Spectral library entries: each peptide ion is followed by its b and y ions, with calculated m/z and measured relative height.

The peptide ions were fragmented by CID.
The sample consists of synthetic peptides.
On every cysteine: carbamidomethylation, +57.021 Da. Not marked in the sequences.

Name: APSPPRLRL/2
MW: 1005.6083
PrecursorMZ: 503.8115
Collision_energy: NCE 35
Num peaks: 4
376.250 100 y6++
419.767 57 y7++
438.264 86 b8++
468.293 57 y8++

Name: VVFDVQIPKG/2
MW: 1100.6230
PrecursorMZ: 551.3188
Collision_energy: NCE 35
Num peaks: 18
199.144 17 b2
204.134 3 y2
301.187 39 y3
346.213 3 b3
414.271 14 y4
452.250 25 y8++
461.239 10 b4
501.785 7 y9++
513.803 36 b9++
542.330 26 y5
560.308 5 b5
641.398 8 y6
688.366 13 b6
756.425 15 y7
801.451 42 b7
898.503 3 b8
903.493 100 y8
1002.562 2 y9

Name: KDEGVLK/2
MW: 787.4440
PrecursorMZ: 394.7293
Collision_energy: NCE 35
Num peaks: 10
147.113 25 y1
215.600 5 b4++
244.129 10 b2
260.197 10 y2
373.172 5 b3
416.287 10 y4
529.262 10 b5
545.329 25 y5
642.346 30 b6
660.356 100 y6